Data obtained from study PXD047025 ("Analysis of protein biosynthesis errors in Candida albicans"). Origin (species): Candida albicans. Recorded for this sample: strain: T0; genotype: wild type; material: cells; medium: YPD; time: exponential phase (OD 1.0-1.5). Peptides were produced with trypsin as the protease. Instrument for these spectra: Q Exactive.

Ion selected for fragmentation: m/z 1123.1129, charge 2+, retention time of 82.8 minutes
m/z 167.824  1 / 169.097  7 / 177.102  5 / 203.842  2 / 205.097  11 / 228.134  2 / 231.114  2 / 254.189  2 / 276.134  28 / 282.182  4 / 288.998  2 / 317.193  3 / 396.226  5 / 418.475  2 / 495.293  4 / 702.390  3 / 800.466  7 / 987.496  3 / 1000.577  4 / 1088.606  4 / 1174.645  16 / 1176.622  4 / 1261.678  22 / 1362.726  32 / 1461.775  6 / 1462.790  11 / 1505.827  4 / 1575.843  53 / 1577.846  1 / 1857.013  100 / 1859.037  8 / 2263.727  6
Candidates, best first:
  GFAIPAINVTSSSTVVAALEAAR, 99%
Mods: none
Backbone bonds with an ion: 10 of 22
Protein match: Fructose-bisphosphate aldolase (FBA1, Q9URB4)
Measured neutral mass: 2244.211 Da
Residues whose order the peaks leave open: G1-F2, P5-I7, N8-V9, T14-V15, V16-E20, A21-R23
Peaks accounted for: y3+ = 317.193, y8+ = 800.466, y10+ = 1000.577, y12+ = 1174.645, y13+ = 1261.678, y14+ = 1362.726, y16+ = 1575.843, y19+ = 1857.013, b2+ = 205.097, b3+ = 276.134, a2+ = 177.102, internal PA = 169.097, internal IN = 228.134, internal AIP = 282.182, internal PAIN = 396.226, internal PAINV = 495.293